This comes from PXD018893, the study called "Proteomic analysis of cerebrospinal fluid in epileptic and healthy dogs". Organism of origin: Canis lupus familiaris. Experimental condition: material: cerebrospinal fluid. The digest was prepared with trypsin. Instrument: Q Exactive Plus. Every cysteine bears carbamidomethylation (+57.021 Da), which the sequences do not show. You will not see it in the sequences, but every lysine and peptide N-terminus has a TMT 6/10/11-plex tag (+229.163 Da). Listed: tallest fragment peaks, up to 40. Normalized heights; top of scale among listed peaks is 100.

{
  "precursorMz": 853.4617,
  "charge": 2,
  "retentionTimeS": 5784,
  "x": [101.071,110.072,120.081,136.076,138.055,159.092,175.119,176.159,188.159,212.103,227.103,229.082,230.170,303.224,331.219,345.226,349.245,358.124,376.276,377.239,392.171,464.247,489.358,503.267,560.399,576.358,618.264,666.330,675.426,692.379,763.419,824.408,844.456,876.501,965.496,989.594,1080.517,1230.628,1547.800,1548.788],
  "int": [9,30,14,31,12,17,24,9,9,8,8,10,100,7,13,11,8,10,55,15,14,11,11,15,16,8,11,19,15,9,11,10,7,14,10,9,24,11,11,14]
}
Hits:
* FVSEALLVPEGCR - 99%
Modified residues: only the fixed ones; Elemental formula: C73[13C]4H125N18[15N]O22S; Matched intensity: 38%; Cleavages seen: 9 of 12; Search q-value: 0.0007; Source protein: Amyloid beta precursor like protein 1 (APLP1, A0A8P0SC03); Position in protein: 284-296; Measured neutral mass: 1704.909 Da; Specificity: one end was not made by the enzyme
Fragment ions:
120.08  immonium F
175.12  y1
230.17  intact tag
349.25  a1
377.24  b1
392.17  y3
618.26  y5
692.38  b4
763.42  b5
844.46  precursor-H2O++
876.50  b6
989.59  b7
1230.63  y11